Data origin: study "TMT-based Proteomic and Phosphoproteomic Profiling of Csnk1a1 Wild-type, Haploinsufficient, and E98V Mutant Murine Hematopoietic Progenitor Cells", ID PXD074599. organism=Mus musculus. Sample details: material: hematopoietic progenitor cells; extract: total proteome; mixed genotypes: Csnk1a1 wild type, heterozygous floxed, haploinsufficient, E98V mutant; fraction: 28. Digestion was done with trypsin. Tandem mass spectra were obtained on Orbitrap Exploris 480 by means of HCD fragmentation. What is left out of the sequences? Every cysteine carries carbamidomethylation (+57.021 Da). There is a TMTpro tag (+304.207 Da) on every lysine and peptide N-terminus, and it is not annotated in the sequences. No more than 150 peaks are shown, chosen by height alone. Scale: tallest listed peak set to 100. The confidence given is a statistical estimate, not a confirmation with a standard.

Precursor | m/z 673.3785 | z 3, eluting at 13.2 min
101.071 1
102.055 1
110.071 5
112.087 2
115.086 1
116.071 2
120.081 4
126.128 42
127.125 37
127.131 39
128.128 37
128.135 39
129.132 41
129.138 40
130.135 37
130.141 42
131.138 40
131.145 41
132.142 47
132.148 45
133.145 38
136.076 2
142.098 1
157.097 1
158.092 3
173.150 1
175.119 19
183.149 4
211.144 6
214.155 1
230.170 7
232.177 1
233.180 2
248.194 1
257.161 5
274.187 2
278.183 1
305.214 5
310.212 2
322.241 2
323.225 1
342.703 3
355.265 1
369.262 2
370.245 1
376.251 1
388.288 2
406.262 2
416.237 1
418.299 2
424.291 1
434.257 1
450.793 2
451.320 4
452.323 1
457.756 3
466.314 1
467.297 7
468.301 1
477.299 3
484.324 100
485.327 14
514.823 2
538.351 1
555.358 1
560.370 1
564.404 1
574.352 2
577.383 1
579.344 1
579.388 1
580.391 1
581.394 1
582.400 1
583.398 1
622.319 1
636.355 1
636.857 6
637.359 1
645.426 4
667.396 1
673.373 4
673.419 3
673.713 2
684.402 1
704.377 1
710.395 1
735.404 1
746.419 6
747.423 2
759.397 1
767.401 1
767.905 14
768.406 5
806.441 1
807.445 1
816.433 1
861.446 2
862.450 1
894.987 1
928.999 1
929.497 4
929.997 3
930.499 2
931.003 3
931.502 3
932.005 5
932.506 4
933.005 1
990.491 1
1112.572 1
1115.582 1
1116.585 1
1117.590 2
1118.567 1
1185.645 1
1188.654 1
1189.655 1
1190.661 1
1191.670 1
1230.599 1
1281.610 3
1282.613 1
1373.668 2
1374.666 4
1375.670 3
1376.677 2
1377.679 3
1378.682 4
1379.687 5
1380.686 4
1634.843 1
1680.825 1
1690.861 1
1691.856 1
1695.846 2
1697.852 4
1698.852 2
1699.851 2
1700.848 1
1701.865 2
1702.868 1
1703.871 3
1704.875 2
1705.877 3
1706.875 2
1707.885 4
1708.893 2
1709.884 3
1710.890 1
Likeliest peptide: KYQEDFDPLVR
Posterior probability: 0.99
Monoisotopic mass: 2017.1130 Da; Matched intensity: 82%; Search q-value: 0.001; Source protein: Queuine tRNA-ribosyltransferase accessory subunit 2 (Qtrt2, B8ZXI1); Taxon: Mus musculus; Precursor neutral mass: 2017.114 Da
Annotated peaks:
* 484.324 = y4+
* 132.142 = reporter ion
* 132.148 = reporter ion
* 130.141 = reporter ion
* 126.128 = reporter ion
* 131.145 = reporter ion
* 129.132 = reporter ion
* 129.138 = reporter ion
* 131.138 = reporter ion
* 128.135 = reporter ion
* 127.131 = reporter ion
* 133.145 = reporter ion
* 128.128 = reporter ion
* 130.135 = reporter ion
* 127.125 = reporter ion
* 175.119 = y1+
* 485.327 = y4+ iso1
* 767.905 = b7++
* 467.297 = y4-NH3+
* 636.857 = b5++
* 211.144 = internal PL
* 746.419 = y6+
* 305.214 = intact tag
* 257.161 = y2-NH3+
* 768.406 = b7++ iso1
* 673.373 = prec+++
* 120.081 = immonium F
* 183.149 = internal PL-CO
* 1281.610 = y10+
* 158.092 = y1-NH3+
* 136.076 = immonium Y
* 274.187 = y2+
* 514.823 = b3++
* 369.262 = b1++
* 310.212 = internal PLV
* 861.446 = y7+
* 747.423 = y6+ iso1
* 112.087 = immonium R-NH3
* 450.793 = b2++
* 673.713 = prec+++ iso1
* 370.245 = y3-NH3+
* 102.055 = immonium E
* 579.344 = b4++
* 990.491 = y8+
* 1282.613 = y10+ iso1
* 466.314 = y4-H2O+
* 637.359 = b5++ iso1
* 101.071 = immonium Q
* 468.301 = y4-NH3+ iso1
* 710.395 = b6++
* 759.397 = b7-NH3++
* 816.433 = b8++
* 862.450 = y7+ iso1